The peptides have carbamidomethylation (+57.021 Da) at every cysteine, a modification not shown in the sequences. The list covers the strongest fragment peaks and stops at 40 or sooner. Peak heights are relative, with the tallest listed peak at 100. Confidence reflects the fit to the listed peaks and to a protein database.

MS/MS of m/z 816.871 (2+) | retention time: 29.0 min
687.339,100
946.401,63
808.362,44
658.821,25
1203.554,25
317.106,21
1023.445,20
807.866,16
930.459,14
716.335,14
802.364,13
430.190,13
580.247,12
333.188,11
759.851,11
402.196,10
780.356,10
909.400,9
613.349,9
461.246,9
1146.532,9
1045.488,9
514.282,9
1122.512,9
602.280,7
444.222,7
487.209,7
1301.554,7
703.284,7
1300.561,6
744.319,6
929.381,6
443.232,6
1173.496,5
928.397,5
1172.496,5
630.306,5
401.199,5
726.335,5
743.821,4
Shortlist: {"NSDIGTDKDPEQWK": "very strong"}
PTMs: none
Chemical formula: C69H105N19O27
Calculated mass: 1631.7427 Da
Share of listed intensity explained: 83%
Backbone bonds with an ion: 12 of 13
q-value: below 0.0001
Neutral mass: 1631.727 Da
Specificity: one end was not made by the enzyme
Order taken from the database: P10-E11
Matched peaks: 333.19 y2+ +WK, 461.25 y3+ +Q, 687.34 y5+ +PE, 802.36 y6+ +D, 930.46 y7+ +K, 1045.49 y8+ +D, 1146.53 y9+ +T, 1203.55 y10+ +G, 602.28 y10++, 658.82 y11++ +I, 716.34 y12++ +D, 759.85 y13++ +S, 317.11 b3+ +NSD, 430.19 b4+ +I, 487.21 b5+ +G, 703.28 b7+ +TD, 946.40 b9+ +KD, 1172.50 b11+ +PE, 1300.56 b12+ +Q, 743.82 b13++ +W, 444.22 y3-NH3+, 928.40 b9-H2O+, 929.38 b9-NH3+, 402.20 a4+, 807.87 prec-H2O++, 808.36 prec-NH3++, 744.32 b13++ iso1, 1173.50 b11+ iso1, 1301.55 b12+ iso1

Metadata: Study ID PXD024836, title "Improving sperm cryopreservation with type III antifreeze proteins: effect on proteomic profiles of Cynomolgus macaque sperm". Conditions of this sample: organism: Macaca fascicularis; material: sperm. Proteins were proteolysed with trypsin. Tandem mass spectra were obtained on timsTOF Pro.